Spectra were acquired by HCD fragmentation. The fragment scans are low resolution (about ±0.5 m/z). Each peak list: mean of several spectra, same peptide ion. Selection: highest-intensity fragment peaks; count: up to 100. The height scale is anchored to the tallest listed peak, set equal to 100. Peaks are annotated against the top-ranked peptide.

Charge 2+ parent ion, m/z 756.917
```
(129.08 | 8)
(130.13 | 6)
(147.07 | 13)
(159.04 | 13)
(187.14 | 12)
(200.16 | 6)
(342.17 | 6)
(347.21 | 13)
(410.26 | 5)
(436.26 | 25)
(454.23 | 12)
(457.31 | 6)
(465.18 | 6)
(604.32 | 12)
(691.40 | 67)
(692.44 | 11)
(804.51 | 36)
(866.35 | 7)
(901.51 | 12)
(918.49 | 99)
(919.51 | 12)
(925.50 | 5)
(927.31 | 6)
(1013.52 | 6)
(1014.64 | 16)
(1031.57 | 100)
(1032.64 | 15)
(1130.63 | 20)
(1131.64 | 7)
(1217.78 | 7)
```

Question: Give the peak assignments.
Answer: 147.07: y1 | 347.21: y3 | 604.32: y5 | 691.40: y6 | 804.51: y7 | 918.49: y8 | 1031.57: y9 | 1130.63: y10 | 1217.78: y11 | 129.08: y1-H2O | 457.31: y4-H2O | 901.51: y8-NH3 | 1013.52: y9-H2O | 1014.64: y9-NH3 | 465.18: b5-NH3 | 454.23: a5 | 692.44: y6+i | 919.51: y8+i | 1032.64: y9+i | 1131.64: y10+i

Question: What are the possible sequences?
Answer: Q(pyro)IASVLNISEQTVK
Confidence in the match: very strong

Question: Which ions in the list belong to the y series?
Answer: y1, y3, y5, y6, y7, y8, y9, y10 and y11.

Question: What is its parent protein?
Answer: Nitrate/nitrite response regulator protein NarP (narP, P31802), residues 173 to 186.

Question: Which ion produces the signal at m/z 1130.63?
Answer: The ion observed at m/z 1130.63 is y10. It represents the last 10 residues (VLNISEQTVK), charge 1+.

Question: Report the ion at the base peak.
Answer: Peak m/z 1031.57 -> y9: the last 9 residues (LNISEQTVK), charge 1+.